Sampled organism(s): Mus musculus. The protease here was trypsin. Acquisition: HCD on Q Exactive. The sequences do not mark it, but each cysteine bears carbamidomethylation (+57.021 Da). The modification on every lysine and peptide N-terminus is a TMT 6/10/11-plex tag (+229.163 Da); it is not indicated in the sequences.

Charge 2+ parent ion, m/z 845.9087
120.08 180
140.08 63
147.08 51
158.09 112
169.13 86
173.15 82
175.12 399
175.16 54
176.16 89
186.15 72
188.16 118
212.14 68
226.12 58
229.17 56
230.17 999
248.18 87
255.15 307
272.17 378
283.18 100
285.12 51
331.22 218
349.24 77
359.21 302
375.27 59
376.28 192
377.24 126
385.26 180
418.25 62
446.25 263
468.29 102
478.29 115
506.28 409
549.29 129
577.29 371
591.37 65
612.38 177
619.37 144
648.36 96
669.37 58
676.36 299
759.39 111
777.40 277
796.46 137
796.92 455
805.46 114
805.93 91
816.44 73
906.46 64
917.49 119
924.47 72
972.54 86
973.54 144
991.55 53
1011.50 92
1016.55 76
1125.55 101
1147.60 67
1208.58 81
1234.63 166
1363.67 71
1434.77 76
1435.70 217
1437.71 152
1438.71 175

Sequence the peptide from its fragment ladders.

The precursor sits at m/z 845.9087 with charge 2+, so the neutral mass is 1689.803 Da.

y series (read from the C-terminus; start 19.018, water plus a proton):
y1 175.12: +156.10 = R
y2 272.17: +97.05 = P
y3 385.26: +113.09 = L/I
Gap between the last y ion and the whole peptide (MH+): 1305.55 = residues not identified by this step

b series, read from the N-terminus, starting from a proton (1.007):
b1 359.21: +358.20 = E with the terminal +229.16
b2 446.25: +87.04 = S
b3 577.29: +131.04 = M
b4 676.36: +99.07 = V
b5 777.40: +101.04 = T
b6 924.47: +147.07 = F
b7 1011.50: +87.03 = S
b8 1125.55: +114.05 = N

Across the two ladders, b 1125.55 to the complement of y 385.26: 181.01 = T(+79.97)

Peptide: ESMVTFSNT[Phospho]LPR | calculated mass: 1689.800 Da. Caveat: nothing in these steps tells L from I.

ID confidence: almost certain, 99%
Peak annotations: y1 = 175.12 | y2 = 272.17 | y3 = 385.26 | b1 = 359.21 | b2 = 446.25 | b3 = 577.29 | b4 = 676.36 | b5 = 777.40 | b6 = 924.47 | b7 = 1011.50 | b8 = 1125.55 | y1-17 = 158.09 | y2-17 = 255.15 | y4-98 = 468.29 | y6-98 = 669.37 | y7-98 = 816.44 | y8-98 = 917.49 | y9-98 = 1016.55 | y10-98 = 1147.60 | y11-98 = 1234.63 | b5-18 = 759.39 | b6-18 = 906.46 | b9-98 = 1208.58 | a1 = 331.22 | a2 = 418.25 | a3 = 549.29 | a4 = 648.36 | precursor-98^2 = 796.92 | imm(F) = 120.08 | whole tag = 230.17